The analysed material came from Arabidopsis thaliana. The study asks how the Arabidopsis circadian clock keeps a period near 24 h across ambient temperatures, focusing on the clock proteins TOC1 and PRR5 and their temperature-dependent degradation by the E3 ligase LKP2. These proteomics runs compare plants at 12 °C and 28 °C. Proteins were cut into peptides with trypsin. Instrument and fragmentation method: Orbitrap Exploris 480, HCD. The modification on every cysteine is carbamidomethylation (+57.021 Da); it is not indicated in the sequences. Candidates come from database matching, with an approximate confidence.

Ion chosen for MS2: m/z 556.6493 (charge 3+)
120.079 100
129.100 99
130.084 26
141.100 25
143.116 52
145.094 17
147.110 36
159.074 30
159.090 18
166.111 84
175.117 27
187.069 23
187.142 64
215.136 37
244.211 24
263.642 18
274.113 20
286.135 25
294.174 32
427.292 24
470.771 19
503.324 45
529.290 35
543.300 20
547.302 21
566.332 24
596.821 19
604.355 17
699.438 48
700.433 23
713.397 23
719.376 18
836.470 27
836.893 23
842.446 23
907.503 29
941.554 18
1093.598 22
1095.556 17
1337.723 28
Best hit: RLPQAFEIGIPDRR
P(correct): 0.90
Mods: none | Formula: C74H122N24O20 | Theoretical neutral mass: 1666.9267 Da | Error: -0.4 ppm | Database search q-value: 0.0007 | Order not fixed by the main ion series: R1-A5, I8-I10, P11-D12
Assigned peaks: 120.079: immonium F, 166.111: y2(2+), 175.117: y1, 263.642: y4-NH3(2+), 543.300: y4, 566.332: b5, 713.397: b6, 842.446: b7, 1337.723: b12